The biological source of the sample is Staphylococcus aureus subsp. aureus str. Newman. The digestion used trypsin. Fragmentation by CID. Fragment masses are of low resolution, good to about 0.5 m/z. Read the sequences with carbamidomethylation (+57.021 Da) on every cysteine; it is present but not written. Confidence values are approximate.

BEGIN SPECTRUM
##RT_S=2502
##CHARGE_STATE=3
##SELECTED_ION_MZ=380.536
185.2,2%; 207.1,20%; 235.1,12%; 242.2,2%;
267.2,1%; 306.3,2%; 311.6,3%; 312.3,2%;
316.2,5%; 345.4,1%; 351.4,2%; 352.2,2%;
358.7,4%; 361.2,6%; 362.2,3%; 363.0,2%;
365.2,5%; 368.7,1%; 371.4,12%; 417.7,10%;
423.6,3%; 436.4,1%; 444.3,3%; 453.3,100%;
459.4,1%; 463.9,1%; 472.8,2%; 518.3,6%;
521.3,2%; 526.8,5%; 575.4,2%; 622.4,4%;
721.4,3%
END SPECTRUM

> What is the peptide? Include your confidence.
  SFALVGGEHSK[Label:13C(6)15N(2)], probability 0.99

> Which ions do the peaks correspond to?
* 622.4 = y6
* 311.6 = y6++
* 721.4 = y7
* 417.7 = y8++
* 453.3 = y9++
* 526.8 = y10++
* 235.1 = b2
* 306.3 = b3
* 518.3 = b5
* 444.3 = y9-H2O++
* 207.1 = a2

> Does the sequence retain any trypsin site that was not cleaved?
It has none.